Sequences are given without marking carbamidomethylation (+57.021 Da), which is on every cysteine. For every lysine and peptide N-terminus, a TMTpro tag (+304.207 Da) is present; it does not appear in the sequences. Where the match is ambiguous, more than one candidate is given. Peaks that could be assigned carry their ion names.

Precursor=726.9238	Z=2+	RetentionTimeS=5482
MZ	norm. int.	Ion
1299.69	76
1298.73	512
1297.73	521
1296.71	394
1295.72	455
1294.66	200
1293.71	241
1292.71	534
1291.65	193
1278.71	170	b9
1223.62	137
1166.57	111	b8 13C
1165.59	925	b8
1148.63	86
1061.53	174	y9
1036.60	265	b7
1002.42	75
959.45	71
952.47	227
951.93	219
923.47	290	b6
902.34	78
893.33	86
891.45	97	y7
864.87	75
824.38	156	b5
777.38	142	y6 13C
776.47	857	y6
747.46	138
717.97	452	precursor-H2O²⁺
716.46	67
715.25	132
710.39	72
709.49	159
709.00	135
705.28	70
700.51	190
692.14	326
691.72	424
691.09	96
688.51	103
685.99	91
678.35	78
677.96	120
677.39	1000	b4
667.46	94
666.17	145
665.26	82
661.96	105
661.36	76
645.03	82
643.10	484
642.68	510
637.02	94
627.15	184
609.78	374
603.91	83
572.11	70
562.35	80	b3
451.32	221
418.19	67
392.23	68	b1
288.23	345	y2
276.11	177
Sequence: SGLDFVIEIR
Confidence: 99%
Modified residues: only the fixed ones | Share of listed intensity explained: 36% | Bonds covered: 8 of 9 | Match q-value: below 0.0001 | Protein match: Uncharacterized protein (KY5_0177c, A0A291Q124)

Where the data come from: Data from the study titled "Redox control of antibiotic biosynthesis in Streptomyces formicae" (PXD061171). The sample analysed here came from Streptomyces formicae. The protein sample was treated with trypsin for digestion. Mass spectrometer: Orbitrap Eclipse. Fragmentation method: CID. Fragment tolerance: 0.5 m/z.